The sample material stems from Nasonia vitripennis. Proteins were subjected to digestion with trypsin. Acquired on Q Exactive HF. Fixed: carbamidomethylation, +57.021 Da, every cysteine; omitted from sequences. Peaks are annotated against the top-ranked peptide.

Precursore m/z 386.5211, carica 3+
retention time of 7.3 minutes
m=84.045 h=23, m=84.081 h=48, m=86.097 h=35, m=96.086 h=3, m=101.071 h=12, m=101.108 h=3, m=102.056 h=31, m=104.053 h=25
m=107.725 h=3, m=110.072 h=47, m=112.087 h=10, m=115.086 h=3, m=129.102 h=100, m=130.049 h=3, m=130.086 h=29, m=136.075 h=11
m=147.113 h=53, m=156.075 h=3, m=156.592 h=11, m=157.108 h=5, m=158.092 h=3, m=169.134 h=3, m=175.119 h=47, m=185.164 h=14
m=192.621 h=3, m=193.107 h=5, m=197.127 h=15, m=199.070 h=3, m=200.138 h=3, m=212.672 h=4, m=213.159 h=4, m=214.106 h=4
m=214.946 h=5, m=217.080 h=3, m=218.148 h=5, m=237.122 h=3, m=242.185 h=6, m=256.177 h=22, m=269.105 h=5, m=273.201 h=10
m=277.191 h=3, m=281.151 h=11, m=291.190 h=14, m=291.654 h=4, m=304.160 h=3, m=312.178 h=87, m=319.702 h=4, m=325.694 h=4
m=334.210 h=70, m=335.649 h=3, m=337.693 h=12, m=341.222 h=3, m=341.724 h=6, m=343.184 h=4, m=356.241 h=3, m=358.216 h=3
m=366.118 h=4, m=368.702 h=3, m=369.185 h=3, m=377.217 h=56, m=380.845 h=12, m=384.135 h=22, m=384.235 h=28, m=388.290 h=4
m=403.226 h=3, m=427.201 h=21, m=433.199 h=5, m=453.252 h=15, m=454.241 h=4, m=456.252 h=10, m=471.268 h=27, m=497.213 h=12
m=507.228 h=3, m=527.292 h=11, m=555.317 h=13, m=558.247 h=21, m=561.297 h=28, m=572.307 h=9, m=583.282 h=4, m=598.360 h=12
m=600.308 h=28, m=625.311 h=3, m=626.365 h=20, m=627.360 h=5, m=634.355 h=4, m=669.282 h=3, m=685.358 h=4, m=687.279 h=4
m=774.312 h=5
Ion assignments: 175.119 is y1 +R, 312.178 is y2 +H, 156.592 is y2++, 427.201 is y3 +D, 214.106 is y3++, 558.247 is y4 +M, 687.279 is y5 +E, 774.312 is y6 +S, 256.177 is b2 +RV, 384.235 is b3 +Q, 192.621 is b3++, 471.268 is b4 +S, 600.308 is b5 +E, 157.108 is y1-H2O, 158.092 is y1-NH3, 669.282 is y5-H2O, 453.252 is b4-H2O, 454.241 is b4-NH3, 583.282 is b5-NH3, 291.654 is b5-H2O++, 356.241 is a3, 380.845 is prec-NH3+++, 384.135 is int. MDH, 84.045 is imm(E-H2O), 101.071 is imm(Q), 102.056 is imm(E), 104.053 is imm(M), 110.072 is imm(H), 112.087 is imm(R-NH3)
Shortlist:
- RVQSEMDHR (confidence 0.99)
Mods: none | Chemical formula: C45H76N18O16S | Calculated mass: 1156.5407 Da | Share of listed intensity explained: 42% | Cleavages seen: 7 of 8 | Stretches of unproven order: R1-V2